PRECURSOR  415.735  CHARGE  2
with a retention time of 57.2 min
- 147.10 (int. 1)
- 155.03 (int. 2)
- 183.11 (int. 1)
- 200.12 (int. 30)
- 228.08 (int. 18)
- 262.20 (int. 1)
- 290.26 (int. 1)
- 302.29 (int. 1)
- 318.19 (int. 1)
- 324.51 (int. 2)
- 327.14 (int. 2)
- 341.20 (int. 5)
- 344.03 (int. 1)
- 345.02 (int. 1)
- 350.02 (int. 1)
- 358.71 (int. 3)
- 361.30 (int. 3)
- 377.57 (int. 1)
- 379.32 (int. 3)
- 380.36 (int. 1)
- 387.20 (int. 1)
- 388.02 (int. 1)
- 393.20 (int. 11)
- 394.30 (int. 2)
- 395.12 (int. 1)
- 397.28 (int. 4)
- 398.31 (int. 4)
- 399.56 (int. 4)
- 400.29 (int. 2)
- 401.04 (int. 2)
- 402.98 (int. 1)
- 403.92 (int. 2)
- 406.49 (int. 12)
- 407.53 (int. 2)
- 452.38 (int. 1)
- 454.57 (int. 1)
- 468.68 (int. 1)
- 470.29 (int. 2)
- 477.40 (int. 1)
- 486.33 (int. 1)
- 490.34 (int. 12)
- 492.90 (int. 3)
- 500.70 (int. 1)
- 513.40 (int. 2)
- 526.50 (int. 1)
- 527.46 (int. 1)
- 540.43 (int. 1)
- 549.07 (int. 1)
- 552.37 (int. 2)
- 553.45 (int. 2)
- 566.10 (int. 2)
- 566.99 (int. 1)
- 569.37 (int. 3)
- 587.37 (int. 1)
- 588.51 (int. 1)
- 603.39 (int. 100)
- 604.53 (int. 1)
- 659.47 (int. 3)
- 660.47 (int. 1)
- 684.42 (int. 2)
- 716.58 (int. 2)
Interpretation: [+57.0215]-GLLEVDK 0.80
Neutral mass: 829.455 Da
Fragment annotation:
- 147.10 (int. 1) (?)
- 155.03 (int. 2) (?)
- 183.11 (int. 1) (?)
- 200.12 (int. 30) (a(2))
- 228.08 (int. 18) (b(2))
- 262.20 (int. 1) (?)
- 290.26 (int. 1) (?)
- 302.29 (int. 1) (?)
- 318.19 (int. 1) (?)
- 324.51 (int. 2) (?)
- 327.14 (int. 2) (?)
- 341.20 (int. 5) (b(3))
- 344.03 (int. 1) (?)
- 345.02 (int. 1) (?)
- 350.02 (int. 1) (?)
- 358.71 (int. 3) (y(6)²⁺)
- 361.30 (int. 3) (y(3))
- 377.57 (int. 1) (?)
- 379.32 (int. 3) (?)
- 380.36 (int. 1) (?)
- 387.20 (int. 1) (?)
- 388.02 (int. 1) (?)
- 393.20 (int. 11) (?)
- 394.30 (int. 2) (?)
- 395.12 (int. 1) (?)
- 397.28 (int. 4) (?)
- 398.31 (int. 4) (?)
- 399.56 (int. 4) (?)
- 400.29 (int. 2) (?)
- 401.04 (int. 2) (?)
- 402.98 (int. 1) (?)
- 403.92 (int. 2) (?)
- 406.49 (int. 12) (precursor-H2O²⁺)
- 407.53 (int. 2) (?)
- 452.38 (int. 1) (?)
- 454.57 (int. 1) (?)
- 468.68 (int. 1) (?)
- 470.29 (int. 2) (b(4))
- 477.40 (int. 1) (?)
- 486.33 (int. 1) (?)
- 490.34 (int. 12) (y(4))
- 492.90 (int. 3) (?)
- 500.70 (int. 1) (?)
- 513.40 (int. 2) (?)
- 526.50 (int. 1) (?)
- 527.46 (int. 1) (?)
- 540.43 (int. 1) (?)
- 549.07 (int. 1) (?)
- 552.37 (int. 2) (b(5)-NH3)
- 553.45 (int. 2) (?)
- 566.10 (int. 2) (?)
- 566.99 (int. 1) (?)
- 569.37 (int. 3) (b(5))
- 587.37 (int. 1) (?)
- 588.51 (int. 1) (?)
- 603.39 (int. 100) (y(5))
- 604.53 (int. 1) (y(5) M+1)
- 659.47 (int. 3) (?)
- 660.47 (int. 1) (?)
- 684.42 (int. 2) (?)
- 716.58 (int. 2) (?)

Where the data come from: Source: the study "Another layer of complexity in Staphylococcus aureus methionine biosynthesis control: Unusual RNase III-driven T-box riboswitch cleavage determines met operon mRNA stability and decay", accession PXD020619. The sample under study is from Staphylococcus aureus subsp. aureus str. Newman. The enzyme used for digestion was trypsin. The peptide ions were fragmented by CID. Fragments were measured at unit resolution, so match them within 0.5 m/z.